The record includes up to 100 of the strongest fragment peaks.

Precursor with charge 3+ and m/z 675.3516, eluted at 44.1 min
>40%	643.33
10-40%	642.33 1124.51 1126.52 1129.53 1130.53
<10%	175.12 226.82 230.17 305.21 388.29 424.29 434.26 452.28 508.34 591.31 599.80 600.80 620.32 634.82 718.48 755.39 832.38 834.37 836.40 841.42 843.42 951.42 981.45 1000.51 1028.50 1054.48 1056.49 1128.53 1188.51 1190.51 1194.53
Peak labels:
508.34  y2+ +K(tmtpro)G
718.48  y4+ +PI
434.26  b1+ +(tmtpro)-E
620.32  b3+ +GE
836.40  b5+ +SE
951.42  b6+ +D
1188.51  b9-NH3+
305.21  tag ion
Matches:
* (tmtpro)-EGESEDT(-h2o)GNTPIK(tmtpro)G (prob. 20%)
* (tmtpro)-EGESEDTGNT(-h2o)PIK(tmtpro)G (prob. 20%)
The site of the modification is ambiguous.

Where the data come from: The protease used was trypsin. Instrument for these spectra: Orbitrap Fusion Lumos.